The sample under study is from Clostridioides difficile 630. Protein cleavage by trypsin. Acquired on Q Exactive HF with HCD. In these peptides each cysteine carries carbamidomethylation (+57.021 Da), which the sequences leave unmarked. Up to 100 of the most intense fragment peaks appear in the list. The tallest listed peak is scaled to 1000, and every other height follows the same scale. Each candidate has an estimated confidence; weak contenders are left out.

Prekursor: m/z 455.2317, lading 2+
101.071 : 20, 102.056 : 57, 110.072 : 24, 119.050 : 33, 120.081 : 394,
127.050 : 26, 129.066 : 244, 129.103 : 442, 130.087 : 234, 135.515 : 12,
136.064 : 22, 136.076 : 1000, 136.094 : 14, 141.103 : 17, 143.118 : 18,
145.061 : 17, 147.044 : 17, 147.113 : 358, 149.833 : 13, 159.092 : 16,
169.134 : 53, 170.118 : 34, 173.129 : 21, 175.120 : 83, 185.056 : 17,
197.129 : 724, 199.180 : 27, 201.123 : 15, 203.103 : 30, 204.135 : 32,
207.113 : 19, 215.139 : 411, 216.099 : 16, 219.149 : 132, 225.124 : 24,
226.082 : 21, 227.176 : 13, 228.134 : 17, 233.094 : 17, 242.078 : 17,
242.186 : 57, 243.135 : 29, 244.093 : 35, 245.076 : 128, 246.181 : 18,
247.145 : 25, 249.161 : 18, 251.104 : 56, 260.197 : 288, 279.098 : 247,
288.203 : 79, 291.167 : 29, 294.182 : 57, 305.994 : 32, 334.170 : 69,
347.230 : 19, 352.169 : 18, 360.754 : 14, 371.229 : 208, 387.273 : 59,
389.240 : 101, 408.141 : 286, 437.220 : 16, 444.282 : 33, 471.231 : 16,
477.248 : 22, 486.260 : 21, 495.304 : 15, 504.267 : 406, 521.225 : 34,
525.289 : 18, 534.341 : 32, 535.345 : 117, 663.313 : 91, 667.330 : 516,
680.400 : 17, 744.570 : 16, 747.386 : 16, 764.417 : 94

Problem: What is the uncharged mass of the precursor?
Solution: 908.449 Da, from (m/z − 1.00728) × 2.

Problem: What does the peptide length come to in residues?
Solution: Residue count: 7.

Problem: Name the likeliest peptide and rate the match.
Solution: EIYDELK
ID confidence: strong

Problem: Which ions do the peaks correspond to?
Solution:
136.076  Imm-Y
667.330  y5
129.103  y1-H2O
215.139  a2
504.267  y4
147.113  y1
260.197  y2
408.141  YDE internal
279.098  YD internal
130.087  y1-NH3
371.229  y3-H2O
245.076  DE internal
389.240  y3
334.170  y5(2+)
242.186  y2-H2O
102.056  a1
251.104  YD-CO internal
521.225  b4
243.135  b2
225.124  b2-H2O
486.260  y4-H2O

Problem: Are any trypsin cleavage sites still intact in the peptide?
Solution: The peptide contains none.

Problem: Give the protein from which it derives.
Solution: Small-molecule-binding protein (CD630_00120, Q18C96), residues 86 to 92.

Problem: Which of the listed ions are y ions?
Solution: y1, y2, y3, y4 and y5.

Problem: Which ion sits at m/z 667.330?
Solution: Assignment for m/z 667.330: y5, i.e. the last 5 residues (YDELK), charge 1+.